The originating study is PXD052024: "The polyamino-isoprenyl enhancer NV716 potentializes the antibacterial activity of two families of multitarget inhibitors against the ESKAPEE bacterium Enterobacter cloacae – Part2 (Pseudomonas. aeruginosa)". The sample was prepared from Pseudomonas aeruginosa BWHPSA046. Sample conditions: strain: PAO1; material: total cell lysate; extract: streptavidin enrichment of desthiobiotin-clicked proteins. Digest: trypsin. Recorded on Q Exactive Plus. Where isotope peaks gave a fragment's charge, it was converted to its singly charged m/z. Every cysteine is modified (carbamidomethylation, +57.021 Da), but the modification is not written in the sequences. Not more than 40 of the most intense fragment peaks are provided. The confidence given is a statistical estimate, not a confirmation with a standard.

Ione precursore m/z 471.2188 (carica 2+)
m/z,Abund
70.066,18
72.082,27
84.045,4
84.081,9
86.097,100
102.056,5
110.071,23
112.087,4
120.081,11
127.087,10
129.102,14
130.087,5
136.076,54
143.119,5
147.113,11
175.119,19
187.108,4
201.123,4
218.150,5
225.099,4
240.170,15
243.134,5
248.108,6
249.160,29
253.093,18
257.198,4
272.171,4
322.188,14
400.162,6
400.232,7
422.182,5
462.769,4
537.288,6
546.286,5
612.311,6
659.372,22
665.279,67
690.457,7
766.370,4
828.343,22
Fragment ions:
* 175.119 = y1
* 422.182 = y3
* 665.279 = y5
* 828.343 = y6
* 249.160 = a2
* 86.097 = imm. L/I
* 112.087 = imm. R-17
* 136.076 = imm. Y
Peptide candidates:
1. LYGWCSR	90%
Chemical formula: C42H60N12O11S
Precursor mass error: +0.6 ppm
Share of listed intensity explained: 51%
Cleavages seen: 4 of 6
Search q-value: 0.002
From protein: Type VI secretion system sheath protein TssC1 (tssC1, Q9I748)
Location: 296-302
Species: Pseudomonas aeruginosa
Residues whose order the peaks leave open: G3-W4, C5-S6